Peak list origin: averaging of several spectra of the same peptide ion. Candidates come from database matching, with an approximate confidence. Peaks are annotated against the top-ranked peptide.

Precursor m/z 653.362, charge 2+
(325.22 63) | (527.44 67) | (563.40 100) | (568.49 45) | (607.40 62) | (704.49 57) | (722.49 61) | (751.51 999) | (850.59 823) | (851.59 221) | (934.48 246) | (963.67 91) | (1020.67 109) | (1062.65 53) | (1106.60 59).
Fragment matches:
- 563.40: y4
- 751.51: y6 +TS
- 850.59: y7 +V
- 963.67: y8 +L
- 1020.67: y9 +G
- 568.49: y10^2+ +D
- 1062.65: b10
- 325.22: b4-H2O
- 527.44: a6
- 851.59: y7 isotope
Best candidate: LGDGLVTSYRPK
Estimated probability: 99%
Close rivals: none found
Mods: none | Theoretical neutral mass: 1304.7089 Da

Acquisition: Sampled organism(s): Zea mays. Fragmented using HCD. Fragments were measured at unit resolution, so match them within 0.5 m/z.